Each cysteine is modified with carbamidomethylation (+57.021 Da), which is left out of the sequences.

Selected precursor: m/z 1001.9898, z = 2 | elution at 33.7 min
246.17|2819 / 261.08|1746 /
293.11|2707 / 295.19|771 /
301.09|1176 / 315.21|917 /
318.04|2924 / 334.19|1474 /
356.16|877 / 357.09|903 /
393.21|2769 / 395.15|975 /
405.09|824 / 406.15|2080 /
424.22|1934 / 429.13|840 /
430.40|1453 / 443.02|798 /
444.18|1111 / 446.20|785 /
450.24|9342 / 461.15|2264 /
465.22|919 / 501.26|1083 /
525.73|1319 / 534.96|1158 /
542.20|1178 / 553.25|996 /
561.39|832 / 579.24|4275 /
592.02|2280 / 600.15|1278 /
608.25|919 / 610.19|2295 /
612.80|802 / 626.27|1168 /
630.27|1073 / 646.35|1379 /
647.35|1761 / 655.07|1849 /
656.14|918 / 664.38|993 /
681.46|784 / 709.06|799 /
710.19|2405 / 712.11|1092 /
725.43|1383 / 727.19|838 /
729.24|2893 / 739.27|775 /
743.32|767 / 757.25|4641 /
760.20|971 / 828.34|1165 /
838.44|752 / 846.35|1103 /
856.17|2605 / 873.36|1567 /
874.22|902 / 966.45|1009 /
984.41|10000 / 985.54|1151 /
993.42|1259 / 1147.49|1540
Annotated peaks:
| m/z | ion |
|---|---|
| 246.17 | y2 |
| 430.40 | y4 |
| 630.27 | y6 |
| 846.35 | y8 |
| 1147.49 | y11 |
| 966.45 | y18(2+) |
| 315.21 | b3 |
| 443.02 | b4 |
| 579.24 | b11(2+) |
| 743.32 | y14-H2O(2+) |
| 725.43 | b7-NH3 |
| 838.44 | b8-H2O |
| 828.34 | a8 or y8-H2O |
What it could be:
* AKDQGELNGEDTDISALAR, fairly confident
Modified residues: none | Chemical formula: C81H135N25O34 | Explained intensity: 17% | Cleavages seen: 8 of 18 | Protein: Uncharacterized HTH-type transcriptional regulator YezE (yezE, Q7WY76) | Residues: 142-160 | Precursor neutral mass: 2001.965 Da | Stretches of unproven order: K2-D3, G5-N8, G9-D11, T12-D13, I14-S15, A16-L17, A18-R19

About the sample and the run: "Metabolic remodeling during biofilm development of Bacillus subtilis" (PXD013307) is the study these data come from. The sample was obtained from Bacillus subtilis subsp. subtilis NCIB 3610 = ATCC 6051 = DSM 10. The sample: strain: NCIB 3610; material: pellicle biofilm cells; time: 32 h. enzyme=trypsin. The technique used to fragment the peptides was HCD. Expect fragment mass errors of up to 0.5 m/z.